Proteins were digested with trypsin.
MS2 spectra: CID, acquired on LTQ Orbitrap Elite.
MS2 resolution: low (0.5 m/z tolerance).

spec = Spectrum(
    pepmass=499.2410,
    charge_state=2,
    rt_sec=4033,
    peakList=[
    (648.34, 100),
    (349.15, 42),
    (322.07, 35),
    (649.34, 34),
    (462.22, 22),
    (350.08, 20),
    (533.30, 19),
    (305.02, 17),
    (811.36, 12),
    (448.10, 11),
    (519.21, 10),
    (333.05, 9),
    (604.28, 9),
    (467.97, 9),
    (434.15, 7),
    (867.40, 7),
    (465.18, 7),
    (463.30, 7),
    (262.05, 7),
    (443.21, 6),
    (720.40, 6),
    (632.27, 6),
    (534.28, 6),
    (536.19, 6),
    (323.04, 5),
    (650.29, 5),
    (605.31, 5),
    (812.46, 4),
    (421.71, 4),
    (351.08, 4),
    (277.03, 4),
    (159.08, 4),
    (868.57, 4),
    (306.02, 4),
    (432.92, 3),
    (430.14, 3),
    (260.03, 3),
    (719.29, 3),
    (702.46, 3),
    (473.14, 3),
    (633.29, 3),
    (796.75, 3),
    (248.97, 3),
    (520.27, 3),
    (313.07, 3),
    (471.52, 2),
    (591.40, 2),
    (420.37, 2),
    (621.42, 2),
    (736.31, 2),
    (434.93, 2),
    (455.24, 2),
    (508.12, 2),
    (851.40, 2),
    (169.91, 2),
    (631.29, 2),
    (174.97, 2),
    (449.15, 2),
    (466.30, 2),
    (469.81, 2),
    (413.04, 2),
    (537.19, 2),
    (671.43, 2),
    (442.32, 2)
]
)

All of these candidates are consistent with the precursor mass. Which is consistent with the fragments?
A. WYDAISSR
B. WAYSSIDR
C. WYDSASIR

Candidate A: WYDAISSR.

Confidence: 99%
Interpreted peaks: 262.05 is y2+; 349.15 is y3+; 462.22 is y4+; 533.30 is y5+; 648.34 is y6+; 811.36 is y7+; 350.08 is b2+; 465.18 is b3+; 536.19 is b4+; 736.31 is b6+; 448.10 is b3-NH3+; 519.21 is b4-NH3+; 322.07 is a2+; 351.08 is b2+ 13C; 449.15 is b3-NH3+ 13C; 463.30 is y4+ 13C; 466.30 is b3+ 13C; 520.27 is b4-NH3+ 13C; 534.28 is y5+ 13C; 537.19 is b4+ 13C; 812.46 is y7+ 13C